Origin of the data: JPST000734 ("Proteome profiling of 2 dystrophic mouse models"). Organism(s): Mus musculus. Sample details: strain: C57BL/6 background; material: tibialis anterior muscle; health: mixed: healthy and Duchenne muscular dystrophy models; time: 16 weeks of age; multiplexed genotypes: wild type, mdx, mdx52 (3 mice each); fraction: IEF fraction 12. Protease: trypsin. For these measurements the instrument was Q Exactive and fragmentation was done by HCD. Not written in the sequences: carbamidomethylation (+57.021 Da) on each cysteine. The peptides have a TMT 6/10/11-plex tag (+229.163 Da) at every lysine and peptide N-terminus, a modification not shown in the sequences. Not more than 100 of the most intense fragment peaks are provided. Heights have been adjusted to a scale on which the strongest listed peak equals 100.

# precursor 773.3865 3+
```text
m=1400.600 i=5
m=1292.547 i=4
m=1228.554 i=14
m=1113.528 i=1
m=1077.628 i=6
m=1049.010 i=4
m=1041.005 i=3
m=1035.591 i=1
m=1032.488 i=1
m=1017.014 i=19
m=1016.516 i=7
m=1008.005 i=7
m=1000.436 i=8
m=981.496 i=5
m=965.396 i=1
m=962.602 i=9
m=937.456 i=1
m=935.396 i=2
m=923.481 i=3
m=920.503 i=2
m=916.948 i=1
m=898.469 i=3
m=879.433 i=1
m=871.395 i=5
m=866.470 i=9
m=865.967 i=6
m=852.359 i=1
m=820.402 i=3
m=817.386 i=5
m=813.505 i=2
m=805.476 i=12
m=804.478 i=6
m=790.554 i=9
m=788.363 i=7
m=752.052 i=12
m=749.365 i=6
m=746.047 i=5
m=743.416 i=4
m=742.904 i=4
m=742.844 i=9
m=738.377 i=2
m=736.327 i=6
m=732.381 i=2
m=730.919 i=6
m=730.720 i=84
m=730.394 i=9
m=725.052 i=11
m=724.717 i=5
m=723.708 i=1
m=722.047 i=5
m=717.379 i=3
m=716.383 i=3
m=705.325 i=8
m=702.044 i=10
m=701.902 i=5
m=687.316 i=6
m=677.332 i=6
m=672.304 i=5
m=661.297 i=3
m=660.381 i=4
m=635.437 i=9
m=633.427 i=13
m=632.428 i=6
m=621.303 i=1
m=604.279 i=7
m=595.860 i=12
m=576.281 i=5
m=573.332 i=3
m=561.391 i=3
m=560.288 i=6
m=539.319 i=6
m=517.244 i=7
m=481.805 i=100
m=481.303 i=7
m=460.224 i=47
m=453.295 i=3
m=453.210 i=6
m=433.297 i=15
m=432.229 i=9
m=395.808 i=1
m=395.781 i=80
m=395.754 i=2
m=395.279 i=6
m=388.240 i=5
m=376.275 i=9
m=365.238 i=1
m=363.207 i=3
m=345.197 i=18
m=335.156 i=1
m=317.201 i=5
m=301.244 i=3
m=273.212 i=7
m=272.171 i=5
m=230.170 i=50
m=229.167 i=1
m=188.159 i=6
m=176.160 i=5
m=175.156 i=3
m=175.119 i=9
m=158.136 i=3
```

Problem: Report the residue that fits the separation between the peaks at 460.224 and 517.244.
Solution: The difference is 57.020, which corresponds to glycine (G), residue mass 57.021.

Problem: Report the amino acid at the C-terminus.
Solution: K, that is, lysine.

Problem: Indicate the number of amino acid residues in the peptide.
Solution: Residue count: 15.

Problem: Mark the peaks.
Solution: tag ion at 230.170, a1 at 317.201, b1 at 345.197, y1 at 376.275, y3 2+ at 395.781, a2 at 432.229, y2 at 433.297, y4 2+ at 453.295, b2 at 460.224, y5 2+ at 481.805, b3 at 517.244, y6 2+ at 539.319, a4 at 576.281, y7 2+ at 595.860, b4 at 604.279, y8 2+ at 660.381, a5 at 677.332, b5-H2O at 687.316, b5 at 705.325, precursor-CH4SO 3+ at 752.052, b6-CH4SO at 788.363, y3 at 790.554, b6 at 852.359, b7-CH4SO at 935.396, y5 at 962.602, y6 at 1077.628, b10-CH4SO at 1292.547

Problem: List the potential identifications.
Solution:
1. DDGSTM[Oxidation]M[Oxidation]EIDGDKGK (prob. 0.99)

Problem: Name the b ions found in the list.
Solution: b1, b2, b3, b4, b5 and b6.